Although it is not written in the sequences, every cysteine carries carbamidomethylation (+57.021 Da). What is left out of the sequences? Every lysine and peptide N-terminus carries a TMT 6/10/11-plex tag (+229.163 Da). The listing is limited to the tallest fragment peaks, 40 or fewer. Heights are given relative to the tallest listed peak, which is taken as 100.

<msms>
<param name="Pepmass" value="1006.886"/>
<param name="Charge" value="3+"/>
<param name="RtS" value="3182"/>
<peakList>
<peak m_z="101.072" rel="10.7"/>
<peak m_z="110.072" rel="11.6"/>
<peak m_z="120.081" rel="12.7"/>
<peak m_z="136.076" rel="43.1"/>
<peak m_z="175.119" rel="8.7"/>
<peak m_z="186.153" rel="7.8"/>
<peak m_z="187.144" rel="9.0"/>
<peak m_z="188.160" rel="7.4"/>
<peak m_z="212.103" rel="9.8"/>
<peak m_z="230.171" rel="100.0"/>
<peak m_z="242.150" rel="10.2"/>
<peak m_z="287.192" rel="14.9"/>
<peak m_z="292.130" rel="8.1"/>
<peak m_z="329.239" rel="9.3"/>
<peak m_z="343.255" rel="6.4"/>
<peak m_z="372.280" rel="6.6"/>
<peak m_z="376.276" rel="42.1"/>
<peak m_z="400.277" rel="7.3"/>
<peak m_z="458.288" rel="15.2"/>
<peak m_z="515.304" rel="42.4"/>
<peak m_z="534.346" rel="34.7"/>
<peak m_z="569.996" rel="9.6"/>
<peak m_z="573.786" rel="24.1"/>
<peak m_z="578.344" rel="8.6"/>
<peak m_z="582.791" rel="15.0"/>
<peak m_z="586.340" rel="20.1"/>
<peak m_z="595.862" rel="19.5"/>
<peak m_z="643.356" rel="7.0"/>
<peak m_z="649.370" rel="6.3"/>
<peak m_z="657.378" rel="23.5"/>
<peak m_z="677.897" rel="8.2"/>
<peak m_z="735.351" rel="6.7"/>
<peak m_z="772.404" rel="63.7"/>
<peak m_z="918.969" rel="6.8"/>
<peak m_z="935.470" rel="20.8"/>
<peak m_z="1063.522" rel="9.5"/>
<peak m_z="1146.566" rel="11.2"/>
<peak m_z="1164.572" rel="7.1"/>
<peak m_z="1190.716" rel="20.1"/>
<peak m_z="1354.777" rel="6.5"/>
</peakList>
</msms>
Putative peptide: GIDAADYQTIQIFYPSKDGTK
Chance of being right: 99%
Molecular formula: C129[13C]12H219N28[15N]3O41
Share of listed intensity explained: 75%
Bond coverage: 13 of 20
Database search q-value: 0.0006
Protein match: Prolyl endopeptidase (Prep, Q9QUR6)
Measured neutral mass: 3017.636 Da
Stretches of unproven order: I10-Y14, P15-K17, G19-T20
Identified fragments: y1 376.276, y3 534.346, y4 649.370, y7 1190.716, y7++ 595.862, b1 287.192, b2 400.277, b3 515.304, b4 586.340, b5 657.378, b6 772.404, b7 935.470, b8 1063.522, b9 1164.572, b9-H2O 1146.566, a2 372.280, internal IQ 242.150, internal YQ 292.130, imm Q 101.072, imm F 120.081, imm Y 136.076, intact tag 230.171

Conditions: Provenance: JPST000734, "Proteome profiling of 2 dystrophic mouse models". The material is from Mus musculus. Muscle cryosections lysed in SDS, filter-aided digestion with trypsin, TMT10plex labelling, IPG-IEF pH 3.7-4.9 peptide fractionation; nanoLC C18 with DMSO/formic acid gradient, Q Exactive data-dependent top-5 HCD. Recorded for this sample: strain: C57BL/6 background; material: tibialis anterior muscle; health: mixed: healthy and Duchenne muscular dystrophy models; multiplexed genotypes: wild type, mdx, mdx52 (3 mice each); fraction: IEF fraction 37. Proteins were subjected to digestion with trypsin. Run on Q Exactive, fragmented with HCD.